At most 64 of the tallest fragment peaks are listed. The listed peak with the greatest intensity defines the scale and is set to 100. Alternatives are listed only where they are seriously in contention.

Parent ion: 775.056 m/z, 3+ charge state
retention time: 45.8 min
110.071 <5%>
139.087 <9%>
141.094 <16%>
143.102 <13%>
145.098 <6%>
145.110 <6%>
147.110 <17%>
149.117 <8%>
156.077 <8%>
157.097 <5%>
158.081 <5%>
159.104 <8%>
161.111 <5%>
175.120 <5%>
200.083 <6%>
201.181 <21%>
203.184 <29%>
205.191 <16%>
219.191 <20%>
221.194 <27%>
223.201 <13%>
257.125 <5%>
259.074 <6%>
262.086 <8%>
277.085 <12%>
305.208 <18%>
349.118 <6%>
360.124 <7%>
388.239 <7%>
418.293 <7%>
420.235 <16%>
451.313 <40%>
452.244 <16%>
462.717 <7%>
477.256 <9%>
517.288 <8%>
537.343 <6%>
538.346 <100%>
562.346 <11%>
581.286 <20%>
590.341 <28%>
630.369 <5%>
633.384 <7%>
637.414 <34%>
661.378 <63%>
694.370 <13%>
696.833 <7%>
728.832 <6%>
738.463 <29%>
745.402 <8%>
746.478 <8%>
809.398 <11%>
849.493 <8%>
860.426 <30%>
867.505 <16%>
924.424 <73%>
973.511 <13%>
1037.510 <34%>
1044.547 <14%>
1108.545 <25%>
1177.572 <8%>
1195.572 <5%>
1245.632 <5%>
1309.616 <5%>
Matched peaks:
- 451.31: y1+
- 538.35: y2+
- 637.41: y3+
- 738.46: y4+
- 867.51: y5+
- 452.24: b1+
- 581.29: b2+
- 694.37: b3+
- 809.40: b4+
- 924.42: b5+
- 1037.51: b6+
- 1108.55: b7+
- 1195.57: b8+
- 1309.62: b9+
- 849.49: y5-H2O+
- 517.29: b2-CH4SO+
- 630.37: b3-CH4SO+
- 745.40: b4-CH4SO+
- 860.43: b5-CH4SO+
- 973.51: b6-CH4SO+
- 1044.55: b7-CH4SO+
- 1177.57: b8-H2O+
- 259.07: internal M(ox)E-H2O
- 262.09: internal NM(ox)
- 277.09: internal M(ox)E
- 349.12: internal SNM(ox)
Call: (itraq8)-M(ox)EIDDLASNM(ox)ETVSK(itraq8)
Confidence in the match: 0.99
Modified residues: an iTRAQ 8-plex tag on the N-terminus, oxidation on M1, oxidation on M10 and an iTRAQ 8-plex tag on K15; Bond coverage: 14 of 14; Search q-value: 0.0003; Order not shown by the fragments: none

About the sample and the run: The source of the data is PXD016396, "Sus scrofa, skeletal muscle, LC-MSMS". Origin (species): Sus scrofa domesticus. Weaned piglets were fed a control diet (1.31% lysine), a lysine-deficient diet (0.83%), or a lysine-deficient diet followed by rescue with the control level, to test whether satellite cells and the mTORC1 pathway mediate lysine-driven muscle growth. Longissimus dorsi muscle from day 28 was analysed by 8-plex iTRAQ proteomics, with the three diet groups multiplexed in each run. The proteins had been digested by trypsin. Precursors were fragmented using HCD; instrument: Orbitrap Fusion.